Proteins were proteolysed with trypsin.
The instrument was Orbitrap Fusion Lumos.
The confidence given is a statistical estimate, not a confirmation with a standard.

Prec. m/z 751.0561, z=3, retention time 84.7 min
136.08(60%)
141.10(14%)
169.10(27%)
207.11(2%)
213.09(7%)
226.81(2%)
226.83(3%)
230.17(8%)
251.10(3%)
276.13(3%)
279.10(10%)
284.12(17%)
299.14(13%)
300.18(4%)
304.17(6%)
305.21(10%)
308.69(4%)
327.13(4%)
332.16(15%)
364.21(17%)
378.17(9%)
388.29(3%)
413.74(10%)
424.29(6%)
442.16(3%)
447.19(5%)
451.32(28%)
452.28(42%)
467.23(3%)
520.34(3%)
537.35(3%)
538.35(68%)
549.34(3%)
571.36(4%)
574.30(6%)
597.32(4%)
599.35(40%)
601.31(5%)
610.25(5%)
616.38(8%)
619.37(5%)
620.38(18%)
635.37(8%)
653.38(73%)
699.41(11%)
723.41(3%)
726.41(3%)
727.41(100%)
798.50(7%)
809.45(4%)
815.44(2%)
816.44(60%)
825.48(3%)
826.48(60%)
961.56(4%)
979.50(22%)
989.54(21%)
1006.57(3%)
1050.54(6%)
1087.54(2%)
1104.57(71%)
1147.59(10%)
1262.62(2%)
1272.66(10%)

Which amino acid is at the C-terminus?
That is lysine (K).

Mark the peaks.
y1 at 451.32, y2 at 538.35, y3 at 653.38, y4 at 816.44, y5 at 979.50, y6 at 1050.54, y7 at 1147.59, y7 2+ at 574.30, y8 at 1262.62, b1 at 452.28, b2 at 599.35, b3 at 727.41, b4 at 826.48, b5 at 989.54, b6 at 1104.57, b8 at 1272.66, y2-H2O at 520.34, y3-H2O at 635.37, b4-NH3 at 809.45, b6-NH3 at 1087.54, a1 at 424.29, a2 at 571.36, a3 at 699.41, int. PA-CO at 141.10, int. PA at 169.10, int. DP at 213.09, int. YD-CO at 251.10, int. FQ at 276.13, int. YD at 279.10, int. DPA at 284.12, int. YY-CO at 299.14, int. YY at 327.13, int. PAY at 332.16, int. VYD at 378.17, int. YYD at 442.16, int. YDPA at 447.19, int. PAYYD at 610.25, Y immonium at 136.08, tag ion at 305.21

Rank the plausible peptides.
1) [TMTpro]-FFQVYDPAYYDSK[TMTpro] (prob. 0.99)